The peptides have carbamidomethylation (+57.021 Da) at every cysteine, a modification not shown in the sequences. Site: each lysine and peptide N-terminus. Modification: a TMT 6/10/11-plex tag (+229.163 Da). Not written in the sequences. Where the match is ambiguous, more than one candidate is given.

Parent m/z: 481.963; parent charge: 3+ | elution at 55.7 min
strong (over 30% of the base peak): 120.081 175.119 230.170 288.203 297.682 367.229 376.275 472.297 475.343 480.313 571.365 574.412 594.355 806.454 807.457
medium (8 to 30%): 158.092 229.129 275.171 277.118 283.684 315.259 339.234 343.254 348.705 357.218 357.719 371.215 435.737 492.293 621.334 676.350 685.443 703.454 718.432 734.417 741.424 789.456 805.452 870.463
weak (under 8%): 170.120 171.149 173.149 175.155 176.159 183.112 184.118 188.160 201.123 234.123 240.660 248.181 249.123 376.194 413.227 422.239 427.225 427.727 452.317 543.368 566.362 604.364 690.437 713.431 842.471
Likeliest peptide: HINFEVVK
Confidence: 99%
Not ruled out: n/a
Formula: C62[13C]8H112N14[15N]2O16; Monoisotopic mass: 1442.8651 Da; Intensity explained: 59%; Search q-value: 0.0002; Protein match: Protein pelota homolog (Pelo, Q80X73); Residues the ladder does not order: none
Annotation:
120.081: imm F
184.118: b1++
230.170: whole tag
240.660: b2++
249.123: FE-CO internal
277.118: FE internal
297.682: b3++
339.234: a1
367.229: b1
371.215: b4++
376.275: y1
427.225: b5-NH3++
427.727: b5-NH3++ isotope
435.737: b5++
452.317: a2
475.343: y2
480.313: b2
566.362: a3
574.412: y3
594.355: b3
685.443: y4-H2O
703.454: y4
713.431: a4
741.424: b4
842.471: a5
870.463: b5

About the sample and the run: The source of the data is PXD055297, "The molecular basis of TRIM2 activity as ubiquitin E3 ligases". Organisms in this study: Homo sapiens and Mus musculus. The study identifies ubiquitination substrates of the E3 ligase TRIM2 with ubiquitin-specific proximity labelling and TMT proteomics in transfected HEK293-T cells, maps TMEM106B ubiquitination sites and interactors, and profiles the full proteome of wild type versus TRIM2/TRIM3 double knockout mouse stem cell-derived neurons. Recorded for this sample: method: TMT isobaric labelling, high pH reversed-phase fractionation, nanoLC-MS/MS DDA; fraction: fraction 3. Digested with trypsin. The method of fragmentation was HCD.